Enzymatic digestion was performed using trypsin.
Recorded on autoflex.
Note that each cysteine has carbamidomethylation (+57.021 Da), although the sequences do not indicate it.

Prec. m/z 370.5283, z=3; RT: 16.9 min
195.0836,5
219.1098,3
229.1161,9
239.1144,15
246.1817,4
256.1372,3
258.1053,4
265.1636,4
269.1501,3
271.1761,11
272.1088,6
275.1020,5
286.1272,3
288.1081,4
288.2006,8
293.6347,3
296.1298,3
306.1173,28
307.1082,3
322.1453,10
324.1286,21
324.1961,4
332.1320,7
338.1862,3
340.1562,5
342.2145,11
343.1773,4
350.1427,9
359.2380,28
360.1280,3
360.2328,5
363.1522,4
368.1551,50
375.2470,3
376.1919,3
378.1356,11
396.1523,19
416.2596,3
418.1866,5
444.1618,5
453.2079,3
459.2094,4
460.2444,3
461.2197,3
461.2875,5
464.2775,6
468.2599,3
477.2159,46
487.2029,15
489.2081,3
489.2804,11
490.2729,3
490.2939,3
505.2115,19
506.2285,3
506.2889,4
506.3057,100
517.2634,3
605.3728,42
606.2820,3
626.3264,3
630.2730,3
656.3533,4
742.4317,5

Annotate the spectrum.
y2+: 288.2006
y3+: 359.2380
y4+: 506.3057
y5+: 605.3728
y6+: 742.4317
b2+: 239.1144
b3+: 368.1551
b4+: 505.2115
y2-NH3+: 271.1761
y3-NH3+: 342.2145
y4-NH3+: 489.2804
b3-H2O+: 350.1427
b4-H2O+: 487.2029
b5-H2O++: 293.6347
a3+: 340.1562
a4+: 477.2159
internal FA: 219.1098

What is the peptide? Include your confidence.
HTEHVFALR
Conf.: almost certain

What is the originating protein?
Integrin beta-5 (ITGB5, P18084), residues 437 to 445.

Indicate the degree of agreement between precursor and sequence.
The expected m/z is 370.5332, making the error -13.2 ppm.

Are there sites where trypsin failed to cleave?
None were missed.